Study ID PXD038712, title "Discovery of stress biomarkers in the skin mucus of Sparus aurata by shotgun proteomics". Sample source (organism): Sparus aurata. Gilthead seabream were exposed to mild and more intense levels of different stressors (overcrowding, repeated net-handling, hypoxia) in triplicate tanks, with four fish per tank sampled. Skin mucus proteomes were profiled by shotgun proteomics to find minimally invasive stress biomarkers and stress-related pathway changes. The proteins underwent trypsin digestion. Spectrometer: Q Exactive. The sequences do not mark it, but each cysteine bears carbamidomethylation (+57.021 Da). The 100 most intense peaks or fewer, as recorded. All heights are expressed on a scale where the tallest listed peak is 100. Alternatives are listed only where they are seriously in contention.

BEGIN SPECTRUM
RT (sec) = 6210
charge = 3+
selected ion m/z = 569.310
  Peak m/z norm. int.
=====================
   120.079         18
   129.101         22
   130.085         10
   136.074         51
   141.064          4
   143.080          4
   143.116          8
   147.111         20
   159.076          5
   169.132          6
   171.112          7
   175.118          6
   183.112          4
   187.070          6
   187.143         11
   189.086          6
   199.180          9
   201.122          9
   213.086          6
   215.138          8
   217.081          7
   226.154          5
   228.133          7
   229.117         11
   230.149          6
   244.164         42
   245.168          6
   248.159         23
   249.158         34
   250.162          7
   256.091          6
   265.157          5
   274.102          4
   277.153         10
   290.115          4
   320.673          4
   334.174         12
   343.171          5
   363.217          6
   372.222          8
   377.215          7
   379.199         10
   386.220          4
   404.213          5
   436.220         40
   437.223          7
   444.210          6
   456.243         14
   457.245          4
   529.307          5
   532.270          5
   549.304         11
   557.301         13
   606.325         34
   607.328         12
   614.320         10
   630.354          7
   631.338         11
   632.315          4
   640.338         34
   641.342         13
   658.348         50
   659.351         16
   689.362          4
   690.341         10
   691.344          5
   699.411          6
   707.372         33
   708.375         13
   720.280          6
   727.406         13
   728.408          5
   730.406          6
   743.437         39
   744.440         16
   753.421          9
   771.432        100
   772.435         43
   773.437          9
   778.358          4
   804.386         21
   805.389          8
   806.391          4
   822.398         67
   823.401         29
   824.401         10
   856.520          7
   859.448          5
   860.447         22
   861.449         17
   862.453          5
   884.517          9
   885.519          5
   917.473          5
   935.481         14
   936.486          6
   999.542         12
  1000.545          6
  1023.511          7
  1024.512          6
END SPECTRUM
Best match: ADRTLTLIDTGIGMTK (confidence 0.99)
Formula: C72H128N20O25S
Cleavages seen: 13 of 15
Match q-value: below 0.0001
Measured neutral mass: 1704.908 Da
Assignments: 129.101 [y(1)-H2O], 130.085 [y(1)-NH3], 143.116 [GI-CO internal], 147.111 [y(1)], 159.076 [a(2)], 171.112 [GI internal], 187.070 [b(2)], 187.143 [TL-CO internal], 189.086 [DT-CO internal], 201.122 [ID-CO internal], 215.138 [TL internal], 217.081 [DT internal], 228.133 [GIG internal], 229.117 [ID internal], 230.149 [y(2)-H2O], 248.159 [y(2)], 256.091 [DTG-H2O internal], 274.102 [DTG internal], 290.115 [GMT internal], 320.673 [b(6)-H2O++], 343.171 [b(3)], 377.215 [b(7)-H2O++], 379.199 [y(3)], 386.220 [b(7)++], 436.220 [y(4)], 437.223 [y(4) isotope], 529.307 [a(5)], 549.304 [y(5)], 557.301 [b(5)], 606.325 [y(6)], 607.328 [y(6) isotope], 630.354 [a(6)], 640.338 [b(6)-H2O], 641.342 [b(6)-H2O isotope], 658.348 [b(6)], 659.351 [b(6) isotope], 689.362 [y(7)-H2O], 690.341 [y(7)-NH3], 691.344 [y(7)-NH3 isotope], 707.372 [y(7)], 708.375 [y(7) isotope], 743.437 [a(7)], 744.440 [a(7) isotope], 753.421 [b(7)-H2O], 771.432 [b(7)], 772.435 [b(7) isotope], 773.437 [b(7) 2nd isotope], 804.386 [y(8)-H2O], 805.389 [y(8)-H2O isotope], 806.391 [y(8)-H2O 2nd isotope], 822.398 [y(8)], 823.401 [y(8) isotope], 824.401 [y(8) 2nd isotope], 856.520 [a(8)], 884.517 [b(8)], 885.519 [b(8) isotope], 917.473 [y(9)-H2O], 935.481 [y(9)], 936.486 [y(9) isotope], 999.542 [b(9)], 1000.545 [b(9) isotope]
Likely co-fragmented peptide: IYGISFPDPK (2+), giving 244.164 [y(2)], 277.153 [b(2)], 334.174 [b(3)], 456.243 [y(4)], 860.447 [y(8)], 1023.511 [y(9)]